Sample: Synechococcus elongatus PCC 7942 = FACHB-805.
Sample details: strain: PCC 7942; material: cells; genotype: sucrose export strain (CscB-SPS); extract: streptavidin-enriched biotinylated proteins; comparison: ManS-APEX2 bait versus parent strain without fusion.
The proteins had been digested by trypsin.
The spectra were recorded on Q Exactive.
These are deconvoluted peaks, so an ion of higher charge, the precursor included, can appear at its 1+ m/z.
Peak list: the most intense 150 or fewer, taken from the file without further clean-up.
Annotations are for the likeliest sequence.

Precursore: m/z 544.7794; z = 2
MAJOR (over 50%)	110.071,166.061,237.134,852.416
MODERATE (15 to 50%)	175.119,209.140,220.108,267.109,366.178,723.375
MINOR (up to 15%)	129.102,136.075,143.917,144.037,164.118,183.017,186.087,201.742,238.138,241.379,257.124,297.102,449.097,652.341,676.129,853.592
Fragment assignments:
175.119 → y1+
652.341 → y5+
723.375 → y6+
852.416 → y7+
237.134 → b2+
366.178 → b3+
209.140 → a2+
267.109 → internal HE
110.071 → H immonium
136.075 → Y immonium
238.138 → b2+ isotope
Peptide call: VHEATNVYR
Chance of being right: 99%
Elemental formula: C47H73N15O15
Intensity explained: 71%
Backbone bonds with an ion: 4 of 8
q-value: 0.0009
Protein: Sulfate adenylyltransferase (sat, Q31RJ2)
Location: 129-137
Taxon: Synechococcus elongatus
Neutral mass: 1087.544 Da